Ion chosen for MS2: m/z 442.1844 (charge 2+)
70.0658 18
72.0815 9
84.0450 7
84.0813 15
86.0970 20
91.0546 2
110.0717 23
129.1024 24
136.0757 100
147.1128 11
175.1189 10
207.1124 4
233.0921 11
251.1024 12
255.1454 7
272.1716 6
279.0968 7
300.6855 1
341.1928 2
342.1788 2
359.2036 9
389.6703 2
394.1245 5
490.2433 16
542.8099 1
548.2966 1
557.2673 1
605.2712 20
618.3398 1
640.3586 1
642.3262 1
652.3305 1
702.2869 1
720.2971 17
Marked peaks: 175.12 y(1), 605.27 y(5), 720.30 y(6), 279.10 b(2), 702.29 y(6)-H2O, 251.10 a(2), 70.07 imm(P), 84.05 imm(E-H2O), 136.08 imm(Y)
Candidates, best first:
1) YDPTCER - fairly high
Formula: C36H54N10O14S; Mass error: +0.1 ppm; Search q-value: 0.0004; Protein's organism: Mus musculus; Measured neutral mass: 882.354 Da; Residues the ladder does not order: P3-E6

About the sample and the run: The specimen is from Mus musculus. Experimental condition: material: nuclear extract; extract: GFP-trap immunoprecipitate. Proteolysis was carried out with trypsin. Instrument: Q Exactive HF-X, HCD.